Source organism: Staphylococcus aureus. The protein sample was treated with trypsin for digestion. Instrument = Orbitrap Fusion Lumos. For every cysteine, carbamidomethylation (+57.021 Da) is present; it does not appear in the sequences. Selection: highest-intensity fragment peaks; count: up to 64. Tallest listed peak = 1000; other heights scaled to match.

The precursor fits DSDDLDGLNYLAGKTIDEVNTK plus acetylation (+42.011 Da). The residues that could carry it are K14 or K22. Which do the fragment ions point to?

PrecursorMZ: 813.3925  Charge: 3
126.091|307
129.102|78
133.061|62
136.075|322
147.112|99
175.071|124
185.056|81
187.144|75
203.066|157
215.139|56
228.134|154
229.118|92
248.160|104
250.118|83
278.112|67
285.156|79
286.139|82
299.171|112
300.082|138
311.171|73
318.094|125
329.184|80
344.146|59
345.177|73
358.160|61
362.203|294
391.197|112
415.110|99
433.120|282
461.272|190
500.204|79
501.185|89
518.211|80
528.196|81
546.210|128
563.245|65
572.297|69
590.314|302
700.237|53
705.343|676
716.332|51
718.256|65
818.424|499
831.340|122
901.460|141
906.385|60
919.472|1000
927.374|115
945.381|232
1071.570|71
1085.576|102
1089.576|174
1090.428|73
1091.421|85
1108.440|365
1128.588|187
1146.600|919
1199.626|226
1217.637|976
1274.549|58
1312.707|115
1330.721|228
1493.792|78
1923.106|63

K14 fits y6 at 705.343, y7 at 818.424 and y8 at 919.472; the alternative, K22, fails to. The modification sits at K14, so the peptide is DSDDLDGLNYLAGK(+42.01)TIDEVNTK.

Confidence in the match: 0.90
Labelled peaks:
126.091	imm K(ac)-17
129.102	y1-18
136.075	imm Y
147.112	y1
175.071	a2
185.056	b2-18
187.144	internal TI-28
203.066	b2
215.139	internal TI
228.134	internal LN
229.118	internal DL
248.160	y2
250.118	internal NY-28
278.112	internal NY
285.156	internal GLN
286.139	internal LDG
299.171	internal AGK(+42.01)
300.082	b3-18
311.171	internal GK(+42.01)T-18
318.094	b3
329.184	internal GK(+42.01)T
344.146	internal DDL
345.177	y3-17
358.160	internal IDE
362.203	y3
391.197	internal LNY
415.110	b4-18
433.120	b4
461.272	y4
518.211	a5
528.196	b5-18
546.210	b5
572.297	y5-18
590.314	y5
700.237	b7-18
705.343	y6
718.256	b7
818.424	y7
831.340	b8
901.460	y8-18
919.472	y8
927.374	b9-18
945.381	b9
1071.570	y9-18
1089.576	y9
1090.428	b10-18
1091.421	b10-17
1108.440	b10
1128.588	y10-18
1146.600	y10
1199.626	y11-18
1217.637	y11
1274.549	b12-18
1312.707	y12-18
1330.721	y12
1493.792	y13